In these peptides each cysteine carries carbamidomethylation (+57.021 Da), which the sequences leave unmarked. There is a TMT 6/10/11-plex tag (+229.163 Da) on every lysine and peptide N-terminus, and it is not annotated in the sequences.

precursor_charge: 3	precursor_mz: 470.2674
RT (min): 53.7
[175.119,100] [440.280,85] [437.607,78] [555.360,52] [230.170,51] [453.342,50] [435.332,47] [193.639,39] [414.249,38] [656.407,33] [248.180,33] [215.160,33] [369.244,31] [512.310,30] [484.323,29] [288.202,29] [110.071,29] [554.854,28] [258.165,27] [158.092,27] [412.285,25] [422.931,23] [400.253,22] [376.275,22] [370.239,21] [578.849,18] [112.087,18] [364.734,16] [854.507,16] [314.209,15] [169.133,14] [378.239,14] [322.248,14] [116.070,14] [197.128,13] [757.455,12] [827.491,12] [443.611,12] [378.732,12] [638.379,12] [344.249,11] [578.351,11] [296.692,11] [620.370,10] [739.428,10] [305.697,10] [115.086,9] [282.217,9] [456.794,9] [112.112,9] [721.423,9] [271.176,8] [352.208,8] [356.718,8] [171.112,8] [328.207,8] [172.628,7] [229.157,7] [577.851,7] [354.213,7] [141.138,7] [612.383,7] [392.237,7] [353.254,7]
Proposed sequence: RAPTTALT(ph)LR
Certainty: 0.99
Runners-up: -
Formula: C55[13C]4H107N17[15N]O19P; Monoisotopic mass: 1407.7802 Da; Mass error: +0.1 ppm; Intensity explained: 50%; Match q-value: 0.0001; From protein: SH3 and multiple ankyrin repeat domains protein 2 (SHANK2, Q9UPX8); Residues: 739-748; Precursor neutral mass: 1407.780 Da; Order not fixed by the main ion series: P3-T4, L7-T8
Fragment assignments:
- 175.119: y1
- 440.280: b2-NH3
- 437.607: precursor-H3PO4^3
- 555.360: y5-H3PO4
- 230.170: whole tag
- 193.639: b1^2
- 414.249: b6^2
- 656.407: y6-H3PO4
- 512.310: b8-H3PO4^2
- 484.323: y4-H3PO4
- 288.202: y2
- 158.092: y1-NH3
- 112.087: imm(R-NH3)
- 854.507: y8-H3PO4
- 757.455: y7-H3PO4
- 827.491: b6
- 378.732: b5^2
- 638.379: b4-NH3
- 739.428: b5-NH3
- 271.176: y2-NH3
- 328.207: b4^2
- 229.157: b2^2

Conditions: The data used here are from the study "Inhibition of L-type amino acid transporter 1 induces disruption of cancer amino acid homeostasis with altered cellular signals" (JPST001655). Organism(s): Homo sapiens. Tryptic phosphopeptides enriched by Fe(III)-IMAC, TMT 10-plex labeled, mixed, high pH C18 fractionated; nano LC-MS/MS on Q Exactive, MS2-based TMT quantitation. The proteins underwent trypsin digestion. The instrument was Q Exactive.